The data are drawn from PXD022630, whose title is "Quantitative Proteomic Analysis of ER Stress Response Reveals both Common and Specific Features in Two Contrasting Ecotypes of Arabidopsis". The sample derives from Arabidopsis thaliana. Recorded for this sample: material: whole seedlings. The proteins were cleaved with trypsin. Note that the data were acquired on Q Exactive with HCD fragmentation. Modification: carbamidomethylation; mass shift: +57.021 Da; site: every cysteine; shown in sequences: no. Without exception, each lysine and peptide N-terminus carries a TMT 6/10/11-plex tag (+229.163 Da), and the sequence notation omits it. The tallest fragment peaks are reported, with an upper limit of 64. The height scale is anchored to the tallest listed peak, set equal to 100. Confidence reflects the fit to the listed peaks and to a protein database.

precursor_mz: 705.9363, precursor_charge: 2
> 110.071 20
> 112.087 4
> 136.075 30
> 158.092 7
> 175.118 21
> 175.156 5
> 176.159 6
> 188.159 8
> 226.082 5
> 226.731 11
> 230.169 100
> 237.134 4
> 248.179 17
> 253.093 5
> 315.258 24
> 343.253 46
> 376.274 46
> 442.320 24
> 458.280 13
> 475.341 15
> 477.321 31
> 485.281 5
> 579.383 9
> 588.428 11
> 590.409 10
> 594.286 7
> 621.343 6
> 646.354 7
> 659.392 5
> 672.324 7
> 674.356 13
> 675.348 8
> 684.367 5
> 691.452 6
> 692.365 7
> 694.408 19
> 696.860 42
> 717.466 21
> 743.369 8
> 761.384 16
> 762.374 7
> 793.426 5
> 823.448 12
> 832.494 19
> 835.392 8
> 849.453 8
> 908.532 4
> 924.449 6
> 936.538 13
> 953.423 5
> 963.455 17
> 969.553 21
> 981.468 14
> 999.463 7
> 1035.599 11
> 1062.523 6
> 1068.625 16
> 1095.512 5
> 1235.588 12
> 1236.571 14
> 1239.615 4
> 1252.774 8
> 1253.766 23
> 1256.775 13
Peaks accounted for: 110.071: immonium H | 230.169: cleaved tag | 315.258: a(1) | 343.253: b(1) | 376.274: y(1) | 442.320: b(2) | 475.341: y(2) | 485.281: y(6)(2+) | 579.383: b(3) | 588.428: y(3) | 694.408: b(4) | 717.466: y(4) | 823.448: b(5) | 832.494: y(5) | 908.532: a(6) | 936.538: b(6) | 969.553: y(6) | 1035.599: b(7) | 1068.625: y(7)
Peptide matches:
1. IVHDELVK (confidence 99%)
Mods: only the fixed ones | Elemental formula: C59[13C]8H113N13[15N]2O17 | Calculated mass: 1409.8648 Da | Mass error: -4.8 ppm | Intensity explained: 48% | Cleavages seen: 7 of 7 | Precursor neutral mass: 1409.858 Da